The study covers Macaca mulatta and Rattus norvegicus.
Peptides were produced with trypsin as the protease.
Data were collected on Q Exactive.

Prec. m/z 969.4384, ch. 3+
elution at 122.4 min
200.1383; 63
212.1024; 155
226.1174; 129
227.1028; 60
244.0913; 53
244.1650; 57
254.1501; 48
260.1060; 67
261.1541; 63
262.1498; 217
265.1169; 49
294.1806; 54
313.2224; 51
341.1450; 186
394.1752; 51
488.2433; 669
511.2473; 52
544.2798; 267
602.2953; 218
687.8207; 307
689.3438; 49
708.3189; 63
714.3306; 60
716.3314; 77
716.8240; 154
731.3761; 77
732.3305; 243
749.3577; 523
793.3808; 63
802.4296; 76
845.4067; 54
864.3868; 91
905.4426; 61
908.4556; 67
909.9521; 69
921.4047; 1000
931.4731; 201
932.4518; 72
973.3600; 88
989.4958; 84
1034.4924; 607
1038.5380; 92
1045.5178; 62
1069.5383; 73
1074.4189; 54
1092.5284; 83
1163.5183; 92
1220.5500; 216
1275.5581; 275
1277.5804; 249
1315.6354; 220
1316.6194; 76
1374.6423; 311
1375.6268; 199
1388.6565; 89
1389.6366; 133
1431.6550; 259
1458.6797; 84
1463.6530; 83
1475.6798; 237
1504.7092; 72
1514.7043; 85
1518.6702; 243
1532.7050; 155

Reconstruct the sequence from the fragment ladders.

Precursor m/z 969.4384, charge 3+, neutral mass 2905.293 Da.

y series, C-terminal residue first, counted from water plus a proton (19.018):
y2 262.1498: +243.1320 = perhaps D + K, or R + S (order unknown)
y4 488.2433: +226.0935 = perhaps E + P (order unknown)
y5 602.2953: +114.0520 = N
y6 749.3577: +147.0624 = F
y7 864.3868: +115.0291 = D
y8 921.4047: +57.0179 = G
y9 1034.4924: +113.0877 = L/I
y10 1163.5183: +129.0259 = E
y11 1220.5500: +57.0317 = G
y12 1277.5804: +57.0304 = G
y13 1374.6423: +97.0619 = P
y14 1431.6550: +57.0127 = G
y15 1518.6702: +87.0152 = S
The last y ion falls 1387.63 short of MH+, which corresponds to an unresolved gap

The b series goes from the N-terminus, and its starting value is a proton (1.007):
b2 200.1383: +199.1310 = perhaps A + K (order unknown)
b3 313.2224: +113.0841 = L/I
b(n) 689.3438: +376.1214 = an unresolved gap
b(n) 802.4296: +113.0858 = L/I
b(n) 931.4731: +129.0435 = E
b(n) 1045.5178: +114.0447 = N
b(n) 1275.5581: +230.0403 = a gap consistent with D + D
b(n) 1388.6565: +113.0984 = L/I
b(n) 1475.6798: +87.0233 = S
b(n) 1532.7050: +57.0252 = G

Reading, N- to C-terminus: [gap 199.1310]L[gap 376.1214]LEN[gap 230.0403]LSGPGGELGDFN[gap 226.0935][gap 243.1320] (unresolved stretches are given as masses). Any L could be I.

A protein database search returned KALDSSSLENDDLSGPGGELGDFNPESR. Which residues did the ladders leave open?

Gap 199.1310 -> KA (199.132)
Gap 376.1214 -> DSSS (376.123)
Gap 230.0403 -> DD (230.054)
Gap 226.0935 -> PE (226.095)
Gap 243.1320 -> SR (243.133)
The peptide's calculated mass is 2905.321 Da.

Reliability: 90%
Explained peaks: 200.1383 is b(2), 212.1024 is int(NP), 227.1028 is int(PE), 244.0913 is int(EN), 262.1498 is y(2), 313.2224 is b(3), 341.1450 is int(NPE), 488.2433 is y(4), 511.2473 is int(PGGELG), 602.2953 is y(5), 687.8207 is y(13)(2+), 689.3438 is b(7), 716.3314 is y(14)(2+), 732.3305 is y(6)-17, 749.3577 is y(6), 802.4296 is b(8), 864.3868 is y(7), 921.4047 is y(8), 931.4731 is b(9), 1034.4924 is y(9), 1045.5178 is b(10), 1163.5183 is y(10), 1220.5500 is y(11), 1275.5581 is b(12), 1277.5804 is y(12), 1374.6423 is y(13), 1388.6565 is b(13), 1389.6366 is y(27)(2+), 1431.6550 is y(14), 1458.6797 is b(14)-17, 1475.6798 is b(14), 1504.7092 is a(15), 1514.7043 is b(15)-18, 1518.6702 is y(15), 1532.7050 is b(15)